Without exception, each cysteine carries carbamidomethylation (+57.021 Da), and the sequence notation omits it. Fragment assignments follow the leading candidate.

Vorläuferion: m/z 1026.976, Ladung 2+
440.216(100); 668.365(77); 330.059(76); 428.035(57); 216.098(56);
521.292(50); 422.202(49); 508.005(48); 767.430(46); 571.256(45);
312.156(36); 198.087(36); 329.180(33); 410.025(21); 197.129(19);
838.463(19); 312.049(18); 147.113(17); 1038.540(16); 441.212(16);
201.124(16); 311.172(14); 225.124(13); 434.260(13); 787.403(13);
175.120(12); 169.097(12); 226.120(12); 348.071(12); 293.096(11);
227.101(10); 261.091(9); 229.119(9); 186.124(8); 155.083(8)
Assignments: 147.113 is y1 | 197.129 is a2 | 198.087 is internal-SQ-H2O | 201.124 is internal-IS | 216.098 is internal-SQ | 225.124 is b2 | 261.091 is internal-ME | 311.172 is internal-ISQ-H2O | 312.156 is b3 | 329.180 is internal-ISQ | 422.202 is b4-H2O | 434.260 is y4 | 440.216 is b4 | 521.292 is y5 | 571.256 is b5 | 668.365 is y6 | 767.430 is y7 | 838.463 is y8 | 1038.540 is y10
Best candidate: (pyro)-QISQMEDEAEAAVFSSTVK
Confidence: 99%
Not ruled out: none
Elemental formula: C87H137N21O34S; Monoisotopic mass: 2051.9358 Da; Backbone bonds with an ion: 11 of 18; Organism: Klebsiella pneumoniae

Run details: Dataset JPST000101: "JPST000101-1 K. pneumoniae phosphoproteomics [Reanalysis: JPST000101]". Organism of origin: Klebsiella pneumoniae. Sample conditions: extract: phosphopeptide enrichment. The digestion used trypsin. Spectra were acquired on TripleTOF 5600.